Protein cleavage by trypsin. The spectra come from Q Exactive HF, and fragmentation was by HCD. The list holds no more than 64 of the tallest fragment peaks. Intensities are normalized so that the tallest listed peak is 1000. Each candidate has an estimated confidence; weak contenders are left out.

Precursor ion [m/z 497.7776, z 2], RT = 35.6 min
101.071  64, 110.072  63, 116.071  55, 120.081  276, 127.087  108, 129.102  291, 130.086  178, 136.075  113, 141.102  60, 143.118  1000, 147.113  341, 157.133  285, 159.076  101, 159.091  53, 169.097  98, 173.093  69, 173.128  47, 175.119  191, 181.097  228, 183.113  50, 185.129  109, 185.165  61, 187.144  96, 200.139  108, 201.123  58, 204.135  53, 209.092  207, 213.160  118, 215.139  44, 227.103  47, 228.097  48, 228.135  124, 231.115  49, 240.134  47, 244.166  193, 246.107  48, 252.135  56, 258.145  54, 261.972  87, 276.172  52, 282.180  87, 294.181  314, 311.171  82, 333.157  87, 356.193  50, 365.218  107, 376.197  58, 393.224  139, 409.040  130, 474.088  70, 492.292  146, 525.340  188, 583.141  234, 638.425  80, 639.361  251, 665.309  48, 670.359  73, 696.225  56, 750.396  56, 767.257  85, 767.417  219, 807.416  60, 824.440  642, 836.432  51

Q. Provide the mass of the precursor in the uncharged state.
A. 993.541 Da, i.e. (m/z − 1.00728) × 2.

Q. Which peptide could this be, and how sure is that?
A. [Carbamidomethyl]-IGQFVFAR
Match probability: 85%
Close rivals: anything else, probability 15%

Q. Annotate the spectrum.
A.
imm. Q: 101.071
imm. F: 120.081
a1: 143.118
y1: 175.119
a2: 200.139
b2: 228.135
int(GQF): 333.157
b3: 356.193
y3-NH3: 376.197
y3: 393.224
y4: 492.292
y5: 639.361
y6-NH3: 750.396
y6: 767.417
y7-NH3: 807.416
y7: 824.440